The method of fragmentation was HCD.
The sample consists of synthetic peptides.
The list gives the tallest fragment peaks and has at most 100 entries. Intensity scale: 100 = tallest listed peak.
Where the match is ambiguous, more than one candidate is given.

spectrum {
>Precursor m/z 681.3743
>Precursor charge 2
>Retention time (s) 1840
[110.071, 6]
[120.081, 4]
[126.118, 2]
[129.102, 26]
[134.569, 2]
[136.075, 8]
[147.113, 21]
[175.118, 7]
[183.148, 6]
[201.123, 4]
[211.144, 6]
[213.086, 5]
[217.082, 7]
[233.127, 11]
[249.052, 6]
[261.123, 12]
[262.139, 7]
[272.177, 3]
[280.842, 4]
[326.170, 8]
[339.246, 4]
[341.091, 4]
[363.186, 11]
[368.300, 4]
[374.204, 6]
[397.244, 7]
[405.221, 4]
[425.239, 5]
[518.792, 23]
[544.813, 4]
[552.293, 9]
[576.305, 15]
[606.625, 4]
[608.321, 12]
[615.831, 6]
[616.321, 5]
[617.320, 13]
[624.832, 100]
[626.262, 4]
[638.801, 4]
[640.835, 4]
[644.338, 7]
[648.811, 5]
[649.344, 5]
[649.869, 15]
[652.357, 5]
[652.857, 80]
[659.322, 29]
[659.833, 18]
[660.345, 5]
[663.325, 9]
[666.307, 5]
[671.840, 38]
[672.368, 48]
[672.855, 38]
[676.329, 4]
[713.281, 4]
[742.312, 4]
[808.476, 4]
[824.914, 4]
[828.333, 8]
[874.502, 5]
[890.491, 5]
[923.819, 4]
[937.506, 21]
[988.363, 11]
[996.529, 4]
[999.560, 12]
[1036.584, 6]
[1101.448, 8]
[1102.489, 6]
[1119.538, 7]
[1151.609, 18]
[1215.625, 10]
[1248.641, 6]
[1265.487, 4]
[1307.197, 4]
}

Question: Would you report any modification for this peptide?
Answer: Negative.

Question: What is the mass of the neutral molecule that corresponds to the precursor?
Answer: 1360.734 Da, from (m/z − 1.00728) × 2.

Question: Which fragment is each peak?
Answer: 147.113 y1 +K, 262.139 y2 +D, 363.186 y3 +T, 937.506 y8, 1036.584 y9 +V, 518.792 y9(2+), 1151.609 y10 +D, 576.305 y10(2+), 624.832 y11(2+) +P, 211.144 b2 +LP, 326.170 b3 +D, 425.239 b4 +V, 999.560 b9, 1215.625 b11 +TD, 608.321 b11(2+), 129.102 y1-18, 615.831 y11-18(2+), 616.321 y11-17(2+), 183.148 a2, 397.244 a4, 672.368 precursor-18(2+), 672.855 precursor-17(2+), 201.123 VT internal, 213.086 PD internal, 217.082 TD internal, 136.075 Y immonium

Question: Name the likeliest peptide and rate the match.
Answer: LPDVGYRVVTDK
Confidence: 99%

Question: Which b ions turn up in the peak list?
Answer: b2, b3, b4, b9 and b11.

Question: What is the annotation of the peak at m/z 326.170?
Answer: Ion: b3. m/z: 326.170. Corresponds to the first 3 residues (LPD), charge 1+.

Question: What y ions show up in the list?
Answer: y1, y2, y3, y8, y9, y10 and y11.